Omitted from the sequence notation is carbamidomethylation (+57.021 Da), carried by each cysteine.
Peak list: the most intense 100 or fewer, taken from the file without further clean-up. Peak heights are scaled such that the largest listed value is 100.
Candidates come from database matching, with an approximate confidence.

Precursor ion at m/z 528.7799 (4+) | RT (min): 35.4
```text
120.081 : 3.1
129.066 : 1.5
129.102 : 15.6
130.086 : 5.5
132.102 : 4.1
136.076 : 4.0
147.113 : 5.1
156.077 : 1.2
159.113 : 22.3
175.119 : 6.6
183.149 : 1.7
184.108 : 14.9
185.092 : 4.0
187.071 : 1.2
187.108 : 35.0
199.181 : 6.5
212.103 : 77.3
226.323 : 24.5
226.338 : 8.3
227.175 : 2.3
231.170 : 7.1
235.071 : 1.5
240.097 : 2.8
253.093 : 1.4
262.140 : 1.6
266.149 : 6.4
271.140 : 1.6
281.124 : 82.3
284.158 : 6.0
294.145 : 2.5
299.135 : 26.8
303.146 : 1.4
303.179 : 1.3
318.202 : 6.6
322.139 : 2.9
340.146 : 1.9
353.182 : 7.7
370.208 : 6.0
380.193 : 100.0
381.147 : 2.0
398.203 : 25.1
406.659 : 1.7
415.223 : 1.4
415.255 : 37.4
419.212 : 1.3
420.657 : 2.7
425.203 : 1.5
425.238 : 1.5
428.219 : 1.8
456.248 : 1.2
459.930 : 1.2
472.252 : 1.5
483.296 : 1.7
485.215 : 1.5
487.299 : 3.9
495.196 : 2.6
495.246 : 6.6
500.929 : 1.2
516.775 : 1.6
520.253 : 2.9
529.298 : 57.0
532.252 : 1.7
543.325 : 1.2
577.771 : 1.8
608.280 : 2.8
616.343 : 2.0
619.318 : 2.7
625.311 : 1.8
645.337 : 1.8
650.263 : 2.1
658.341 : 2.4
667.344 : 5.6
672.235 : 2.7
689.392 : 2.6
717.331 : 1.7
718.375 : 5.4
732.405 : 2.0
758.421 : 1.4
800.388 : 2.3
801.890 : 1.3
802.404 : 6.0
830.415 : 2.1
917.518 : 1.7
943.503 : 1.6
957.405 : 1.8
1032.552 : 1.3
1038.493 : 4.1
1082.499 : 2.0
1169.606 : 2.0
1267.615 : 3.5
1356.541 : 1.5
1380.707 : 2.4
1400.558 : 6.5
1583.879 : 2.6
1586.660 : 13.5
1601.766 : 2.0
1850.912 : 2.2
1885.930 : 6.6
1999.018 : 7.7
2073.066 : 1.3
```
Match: ILYRPDGQHDGKLFSTHK (confidence 0.90)
Modified residues: none
Calculated monoisotopic mass: 2111.0912 Da
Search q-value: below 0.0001
From protein: Contactin-1 (Cntn1, Q63198)
Residues: 944-961
Taxon: Rattus norvegicus
Precursor neutral mass: 2111.090 Da
Interpreted peaks:
y1-H2O: 129.102
y3-H2O^2: 184.108
y17: 1999.018
y16: 1885.930
a2: 199.181
y1-NH3: 130.086
y1: 147.113
immonium Y: 136.076
immonium F: 120.081
y5: 619.318
b12: 1380.707
b2: 227.175
y6: 732.405
y10: 1169.606
y8: 917.518
y9^2: 516.775
b8: 943.503
y4: 472.252
b6: 758.421
y9: 1032.552

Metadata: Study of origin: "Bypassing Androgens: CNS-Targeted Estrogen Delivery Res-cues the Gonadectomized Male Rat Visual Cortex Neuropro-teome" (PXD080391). Taxonomy: Rattus norvegicus. Sample details: strain: Brown Norway; material: visual cortex. Digestion protease: trypsin. Instrument: Orbitrap Exploris 480.